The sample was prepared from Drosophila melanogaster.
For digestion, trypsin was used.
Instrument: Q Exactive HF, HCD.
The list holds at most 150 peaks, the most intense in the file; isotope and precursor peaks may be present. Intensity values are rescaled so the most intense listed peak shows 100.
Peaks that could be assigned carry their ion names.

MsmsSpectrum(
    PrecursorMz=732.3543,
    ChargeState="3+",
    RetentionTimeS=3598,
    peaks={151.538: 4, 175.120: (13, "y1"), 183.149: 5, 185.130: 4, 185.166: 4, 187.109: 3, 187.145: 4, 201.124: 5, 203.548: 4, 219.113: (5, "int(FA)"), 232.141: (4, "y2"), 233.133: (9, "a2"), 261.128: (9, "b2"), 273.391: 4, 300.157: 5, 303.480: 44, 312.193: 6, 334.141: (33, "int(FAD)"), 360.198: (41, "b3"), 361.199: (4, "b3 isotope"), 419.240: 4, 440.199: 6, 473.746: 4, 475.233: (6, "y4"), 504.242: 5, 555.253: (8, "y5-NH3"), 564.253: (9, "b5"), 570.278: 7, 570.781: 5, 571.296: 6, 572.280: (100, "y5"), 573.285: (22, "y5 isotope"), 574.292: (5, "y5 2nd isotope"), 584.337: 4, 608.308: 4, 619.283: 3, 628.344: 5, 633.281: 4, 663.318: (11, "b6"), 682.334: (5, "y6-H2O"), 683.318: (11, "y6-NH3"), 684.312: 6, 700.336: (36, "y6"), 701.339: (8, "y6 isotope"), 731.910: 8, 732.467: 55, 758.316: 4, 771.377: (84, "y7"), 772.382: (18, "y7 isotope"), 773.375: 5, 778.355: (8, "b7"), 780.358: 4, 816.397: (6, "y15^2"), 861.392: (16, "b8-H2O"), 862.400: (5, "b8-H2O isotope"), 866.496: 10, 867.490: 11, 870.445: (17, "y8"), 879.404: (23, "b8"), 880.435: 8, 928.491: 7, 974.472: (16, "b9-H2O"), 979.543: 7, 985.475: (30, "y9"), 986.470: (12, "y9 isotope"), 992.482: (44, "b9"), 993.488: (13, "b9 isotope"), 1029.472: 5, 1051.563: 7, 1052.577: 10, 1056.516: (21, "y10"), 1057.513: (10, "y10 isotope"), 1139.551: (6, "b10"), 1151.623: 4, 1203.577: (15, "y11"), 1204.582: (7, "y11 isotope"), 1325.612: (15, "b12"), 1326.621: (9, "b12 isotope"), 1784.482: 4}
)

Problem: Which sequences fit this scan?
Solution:
* M(ox)LVGM(ox)VDTIFADVAQPDQGR 0.99

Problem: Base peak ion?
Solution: The peak at m/z 572.280 is the ion y5, which here means the last 5 residues (PDQGR), charge 1+.

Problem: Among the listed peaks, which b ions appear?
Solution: b2, b3, b5, b6, b7, b8, b9, b10 and b12.

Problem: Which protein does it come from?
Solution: rRNA 2'-O-methyltransferase fibrillarin (Fib, Q9W1V3), residues 250 to 269.

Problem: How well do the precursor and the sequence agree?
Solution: Computed m/z 732.3539, giving +0.6 ppm error.